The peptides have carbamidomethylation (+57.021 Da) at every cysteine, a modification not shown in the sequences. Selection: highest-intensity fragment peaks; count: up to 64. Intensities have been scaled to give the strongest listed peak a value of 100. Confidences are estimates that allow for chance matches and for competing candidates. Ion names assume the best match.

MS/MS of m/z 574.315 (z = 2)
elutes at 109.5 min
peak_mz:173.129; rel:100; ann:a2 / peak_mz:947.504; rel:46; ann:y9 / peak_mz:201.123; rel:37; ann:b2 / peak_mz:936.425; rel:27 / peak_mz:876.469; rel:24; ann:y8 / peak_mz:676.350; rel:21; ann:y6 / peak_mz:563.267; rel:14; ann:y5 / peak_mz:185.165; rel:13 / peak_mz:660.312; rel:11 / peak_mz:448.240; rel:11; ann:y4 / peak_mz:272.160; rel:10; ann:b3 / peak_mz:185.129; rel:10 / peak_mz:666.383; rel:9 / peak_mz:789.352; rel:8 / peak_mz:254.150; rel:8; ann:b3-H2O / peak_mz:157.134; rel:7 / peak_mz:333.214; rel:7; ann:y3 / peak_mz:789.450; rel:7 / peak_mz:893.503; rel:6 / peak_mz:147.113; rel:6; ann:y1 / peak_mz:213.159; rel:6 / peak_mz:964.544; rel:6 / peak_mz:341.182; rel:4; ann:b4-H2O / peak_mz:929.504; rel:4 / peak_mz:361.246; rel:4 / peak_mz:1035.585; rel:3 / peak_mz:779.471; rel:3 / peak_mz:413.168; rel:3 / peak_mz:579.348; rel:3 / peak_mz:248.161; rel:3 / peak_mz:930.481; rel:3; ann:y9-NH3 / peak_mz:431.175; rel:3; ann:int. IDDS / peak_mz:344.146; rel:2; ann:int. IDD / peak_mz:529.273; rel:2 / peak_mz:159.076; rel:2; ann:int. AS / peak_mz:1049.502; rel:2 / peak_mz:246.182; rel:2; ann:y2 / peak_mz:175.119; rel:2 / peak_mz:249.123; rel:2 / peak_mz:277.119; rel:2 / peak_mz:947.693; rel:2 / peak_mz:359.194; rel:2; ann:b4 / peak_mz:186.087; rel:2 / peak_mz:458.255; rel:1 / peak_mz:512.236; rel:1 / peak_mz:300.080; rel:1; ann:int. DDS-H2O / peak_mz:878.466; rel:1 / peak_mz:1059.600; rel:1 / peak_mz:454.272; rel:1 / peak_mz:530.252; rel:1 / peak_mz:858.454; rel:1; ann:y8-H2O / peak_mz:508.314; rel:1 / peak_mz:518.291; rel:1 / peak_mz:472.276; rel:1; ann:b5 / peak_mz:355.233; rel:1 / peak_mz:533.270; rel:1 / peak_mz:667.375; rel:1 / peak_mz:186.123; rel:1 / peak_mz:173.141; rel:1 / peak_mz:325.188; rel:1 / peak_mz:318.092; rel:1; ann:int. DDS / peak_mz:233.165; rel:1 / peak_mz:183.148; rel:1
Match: SIASLIDDSVK (prob. 99%)
Cleavages seen: 9 of 10 | From protein: Mcp protein (mcp, Q6MPC5) | Taxon: Bdellovibrio bacteriovorus | Observed mass: 1146.615 Da | Order not fixed by the main ion series: S1-I2
Probable co-eluting peptide: LAANLSAFITK, 2+, precursor 574.84. Ions: b2 185.129, y2 248.161, y3 361.246, y4 508.314, y5 579.348, y6 666.383, y7 779.471, y8 893.503, y9 964.544, y10 1035.585

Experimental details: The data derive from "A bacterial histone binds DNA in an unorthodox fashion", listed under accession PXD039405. Conditions of this sample: organism: Bdellovibrio bacteriovorus; material: cells; extract: whole cell extract; method: Q Exactive, HCD, 120 min gradient. Proteolysis was carried out with trypsin. Ions fragmented via HCD.